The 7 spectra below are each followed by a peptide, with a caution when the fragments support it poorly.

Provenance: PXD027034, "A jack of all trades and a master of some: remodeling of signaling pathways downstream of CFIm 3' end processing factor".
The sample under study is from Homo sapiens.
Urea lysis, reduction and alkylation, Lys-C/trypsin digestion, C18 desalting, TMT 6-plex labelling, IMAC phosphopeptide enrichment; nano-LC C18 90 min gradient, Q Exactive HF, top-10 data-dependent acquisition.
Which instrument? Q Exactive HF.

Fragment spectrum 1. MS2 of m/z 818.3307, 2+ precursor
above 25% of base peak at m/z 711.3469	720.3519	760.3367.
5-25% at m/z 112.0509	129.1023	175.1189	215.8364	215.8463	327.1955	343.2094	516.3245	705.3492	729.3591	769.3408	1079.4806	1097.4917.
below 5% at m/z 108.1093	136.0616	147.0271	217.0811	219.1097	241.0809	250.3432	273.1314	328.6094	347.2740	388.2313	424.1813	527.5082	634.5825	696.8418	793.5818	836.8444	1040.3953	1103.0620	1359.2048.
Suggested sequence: none found

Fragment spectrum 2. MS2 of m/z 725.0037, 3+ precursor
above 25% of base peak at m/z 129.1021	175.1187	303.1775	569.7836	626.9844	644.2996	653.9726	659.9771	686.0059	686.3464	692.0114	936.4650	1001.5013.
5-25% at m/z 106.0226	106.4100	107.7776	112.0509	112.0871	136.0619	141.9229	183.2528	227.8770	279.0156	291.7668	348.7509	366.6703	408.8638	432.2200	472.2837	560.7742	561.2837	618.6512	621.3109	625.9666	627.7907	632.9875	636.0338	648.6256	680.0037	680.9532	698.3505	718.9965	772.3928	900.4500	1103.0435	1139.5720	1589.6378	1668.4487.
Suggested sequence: not identified

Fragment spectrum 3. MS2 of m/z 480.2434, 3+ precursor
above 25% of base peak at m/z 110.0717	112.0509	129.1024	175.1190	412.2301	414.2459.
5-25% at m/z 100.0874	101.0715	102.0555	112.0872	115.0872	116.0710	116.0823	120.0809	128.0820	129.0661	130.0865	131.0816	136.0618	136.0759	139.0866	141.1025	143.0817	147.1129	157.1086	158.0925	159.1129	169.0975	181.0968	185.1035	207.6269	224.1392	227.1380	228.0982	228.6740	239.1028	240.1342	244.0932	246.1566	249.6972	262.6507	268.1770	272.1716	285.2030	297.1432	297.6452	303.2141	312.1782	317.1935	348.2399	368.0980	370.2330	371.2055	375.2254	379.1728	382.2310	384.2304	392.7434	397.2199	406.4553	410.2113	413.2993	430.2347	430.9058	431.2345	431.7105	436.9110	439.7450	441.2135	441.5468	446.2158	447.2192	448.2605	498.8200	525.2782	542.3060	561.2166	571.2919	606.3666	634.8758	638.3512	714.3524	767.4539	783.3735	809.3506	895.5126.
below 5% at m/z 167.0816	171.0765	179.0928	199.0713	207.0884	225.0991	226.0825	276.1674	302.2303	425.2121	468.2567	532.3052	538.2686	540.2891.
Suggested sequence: no confident match

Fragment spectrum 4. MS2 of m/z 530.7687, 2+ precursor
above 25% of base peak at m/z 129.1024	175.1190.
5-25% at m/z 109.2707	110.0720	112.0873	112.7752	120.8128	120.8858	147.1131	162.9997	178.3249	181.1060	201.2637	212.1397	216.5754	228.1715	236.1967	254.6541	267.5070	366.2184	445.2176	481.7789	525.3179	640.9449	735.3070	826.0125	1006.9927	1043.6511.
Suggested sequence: unknown

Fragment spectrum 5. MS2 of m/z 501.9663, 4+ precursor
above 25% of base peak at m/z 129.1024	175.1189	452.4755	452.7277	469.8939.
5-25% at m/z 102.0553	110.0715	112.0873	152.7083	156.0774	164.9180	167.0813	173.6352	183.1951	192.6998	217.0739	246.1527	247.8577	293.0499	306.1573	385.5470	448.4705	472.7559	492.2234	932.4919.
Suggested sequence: no reliable match

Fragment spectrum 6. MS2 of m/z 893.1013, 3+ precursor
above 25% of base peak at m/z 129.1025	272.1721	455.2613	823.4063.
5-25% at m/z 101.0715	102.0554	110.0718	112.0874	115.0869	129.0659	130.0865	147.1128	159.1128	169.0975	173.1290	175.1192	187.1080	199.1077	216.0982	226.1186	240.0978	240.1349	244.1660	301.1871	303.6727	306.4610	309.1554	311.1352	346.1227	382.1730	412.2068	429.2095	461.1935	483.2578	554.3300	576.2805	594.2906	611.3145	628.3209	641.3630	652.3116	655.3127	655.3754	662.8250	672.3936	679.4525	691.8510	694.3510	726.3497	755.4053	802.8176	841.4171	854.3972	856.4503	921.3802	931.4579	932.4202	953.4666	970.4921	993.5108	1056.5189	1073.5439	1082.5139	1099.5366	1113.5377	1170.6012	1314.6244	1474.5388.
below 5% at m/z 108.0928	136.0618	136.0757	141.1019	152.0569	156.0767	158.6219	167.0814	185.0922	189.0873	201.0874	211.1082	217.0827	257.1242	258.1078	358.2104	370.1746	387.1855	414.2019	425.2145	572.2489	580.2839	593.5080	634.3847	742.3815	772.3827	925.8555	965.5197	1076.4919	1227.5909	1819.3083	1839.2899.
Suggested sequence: SVS(ph)NLQKPTQSISQENTNSVPGGPK
Reliability: speculative, 30%
Lower-ranked matches: SVSNLQKPTQSIS(ph)QENTNSVPGGPK [speculative, 25%]; SVSNLQKPTQS(ph)ISQENTNSVPGGPK [speculative, 20%]; S(ph)VSNLQKPTQSISQENTNSVPGGPK [speculative, 15%]
Protein's organism: Homo sapiens
Interpreted peaks (first sequence):
101.0715	imm Q
102.0554	imm E
129.1025	y1-H2O
130.0865	y1-NH3
147.1128	y1
159.1128	a2
169.0975	b2-H2O
187.1080	b2
244.1660	y2
301.1871	y3
309.1554	internal PGGP
358.2104	y4
370.1746	b4-H3PO4
414.2019	internal PTQS
455.2613	y5
483.2578	b5-H3PO4
554.3300	y6
611.3145	b6-H3PO4
641.3630	y7
755.4053	y8
854.3972	b15²⁺
856.4503	y9
953.4666	y10-NH3
970.4921	y10
1082.5139	y11-NH3
1099.5366	y11
1227.5909	y12
1314.6244	y13

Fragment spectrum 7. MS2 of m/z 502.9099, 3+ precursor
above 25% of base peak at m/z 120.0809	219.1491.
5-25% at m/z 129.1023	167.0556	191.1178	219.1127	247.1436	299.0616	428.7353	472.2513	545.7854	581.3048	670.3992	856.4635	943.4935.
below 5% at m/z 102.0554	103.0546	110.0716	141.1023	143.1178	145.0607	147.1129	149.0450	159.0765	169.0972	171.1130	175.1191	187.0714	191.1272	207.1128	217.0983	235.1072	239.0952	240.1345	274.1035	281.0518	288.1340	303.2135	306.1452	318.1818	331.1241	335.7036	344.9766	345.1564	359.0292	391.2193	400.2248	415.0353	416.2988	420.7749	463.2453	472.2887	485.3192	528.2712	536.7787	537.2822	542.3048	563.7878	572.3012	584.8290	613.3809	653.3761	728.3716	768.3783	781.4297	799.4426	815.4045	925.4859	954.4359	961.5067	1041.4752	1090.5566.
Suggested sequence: unknown